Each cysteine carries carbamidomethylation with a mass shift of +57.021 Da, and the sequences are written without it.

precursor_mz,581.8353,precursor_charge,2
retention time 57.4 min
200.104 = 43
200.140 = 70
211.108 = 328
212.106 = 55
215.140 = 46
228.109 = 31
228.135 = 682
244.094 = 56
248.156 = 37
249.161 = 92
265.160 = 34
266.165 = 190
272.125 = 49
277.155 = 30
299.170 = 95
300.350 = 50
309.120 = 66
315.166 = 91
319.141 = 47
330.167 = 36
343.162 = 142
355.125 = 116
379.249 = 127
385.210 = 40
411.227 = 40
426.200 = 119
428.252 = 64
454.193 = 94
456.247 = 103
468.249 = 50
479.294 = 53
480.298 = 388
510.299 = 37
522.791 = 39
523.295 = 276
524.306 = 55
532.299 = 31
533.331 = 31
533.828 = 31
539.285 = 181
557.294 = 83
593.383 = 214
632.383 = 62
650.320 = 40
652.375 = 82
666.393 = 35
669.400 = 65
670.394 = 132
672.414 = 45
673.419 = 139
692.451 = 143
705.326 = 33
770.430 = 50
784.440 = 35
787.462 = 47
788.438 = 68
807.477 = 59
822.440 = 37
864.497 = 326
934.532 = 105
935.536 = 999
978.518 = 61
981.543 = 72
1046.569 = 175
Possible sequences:
#1 VQAGDVITIDK[Label:2H(4)], confident
Chemical formula: C50H83[2H]4N13O18
Calculated mass: 1161.6543 Da
Mass error: +1.5 ppm
Share of listed intensity explained: 64%
Bonds covered: 9 of 10
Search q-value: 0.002
Taxon: Homo sapiens
Measured neutral mass: 1161.656 Da
Marked peaks: 200.104 -> int(QA) | 200.140 -> a2 | 211.108 -> b2-NH3 | 215.140 -> int(IT) | 228.135 -> b2 | 244.094 -> int(AGD) | 248.156 -> y2-H2O | 266.165 -> y2 | 272.125 -> int(GDV) | 299.170 -> b3 | 330.167 -> int(TID) | 343.162 -> int(AGDV) | 379.249 -> y3 | 385.210 -> int(GDVI) | 454.193 -> b5-NH3 | 480.298 -> y4 | 523.295 -> y10-H2O++ | 532.299 -> y10++ | 593.383 -> y5 | 692.451 -> y6 | 807.477 -> y7 | 864.497 -> y8 | 935.536 -> y9 | 1046.569 -> y10-NH3

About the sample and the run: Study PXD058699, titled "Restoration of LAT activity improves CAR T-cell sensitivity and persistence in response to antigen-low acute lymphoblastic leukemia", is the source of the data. Sample from Homo sapiens. The sample: strain: Jurkat (CD22BBz CAR clone) co-incubated with NALM6; material: cells; time: 15 min co-incubation; extract: phosphopeptides (TiO2 and Fe-NTA enrichment); fraction: high pH fraction 11. Protease used: trypsin. Setup: Q Exactive HF-X, HCD.